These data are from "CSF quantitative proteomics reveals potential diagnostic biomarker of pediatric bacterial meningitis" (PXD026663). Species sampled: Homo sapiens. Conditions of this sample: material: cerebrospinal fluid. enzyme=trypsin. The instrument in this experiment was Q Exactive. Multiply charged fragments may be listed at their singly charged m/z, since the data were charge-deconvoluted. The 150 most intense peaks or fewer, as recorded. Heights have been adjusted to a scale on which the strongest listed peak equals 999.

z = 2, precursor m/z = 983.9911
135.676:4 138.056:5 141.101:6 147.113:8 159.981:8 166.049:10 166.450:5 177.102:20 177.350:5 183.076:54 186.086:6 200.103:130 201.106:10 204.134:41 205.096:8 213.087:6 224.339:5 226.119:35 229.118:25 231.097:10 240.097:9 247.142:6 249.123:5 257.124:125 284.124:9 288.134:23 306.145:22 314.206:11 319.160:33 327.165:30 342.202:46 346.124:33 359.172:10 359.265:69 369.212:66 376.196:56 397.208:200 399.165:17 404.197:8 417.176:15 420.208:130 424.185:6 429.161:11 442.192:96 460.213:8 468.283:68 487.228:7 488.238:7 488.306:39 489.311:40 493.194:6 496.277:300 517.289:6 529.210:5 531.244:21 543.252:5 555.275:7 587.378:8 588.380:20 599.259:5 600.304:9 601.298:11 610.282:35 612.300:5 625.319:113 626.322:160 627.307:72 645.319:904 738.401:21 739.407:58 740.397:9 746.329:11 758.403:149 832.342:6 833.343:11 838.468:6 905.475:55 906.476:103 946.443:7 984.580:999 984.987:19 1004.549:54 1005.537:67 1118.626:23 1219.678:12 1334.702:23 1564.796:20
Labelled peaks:
177.102,internal-GF-CO
183.076,b2-NH3
186.086,internal-QG
200.103,b2
201.106,b2 iso1
204.134,y1
205.096,internal-GF
213.087,internal-TE-H2O
226.119,internal-PQ
231.097,internal-TE
240.097,b3-NH3
247.142,internal-VF
249.123,internal-FT
257.124,b3
288.134,internal-GFT-H2O
306.145,internal-GFT
314.206,internal-TIV
319.160,y2
327.165,internal-PQT
346.124,internal-TED
420.208,y3
442.192,internal-PQTD
487.228,b5-H2O
493.194,internal-FTED
531.244,y4-NH3
627.307,y5-H2O
645.319,y5
740.397,y6-H2O
758.403,y6
832.342,b8-H2O
905.475,y7
1004.549,y8
Candidate peptides:
1. AQGFTEDTIVFLPQTDK[Carbamidomethyl] | 0.60
2. AQGFTEDTIVFLPQTD[Carbamidomethyl]K | 0.10
The fragments leave the site open.
Observed mass: 1965.968 Da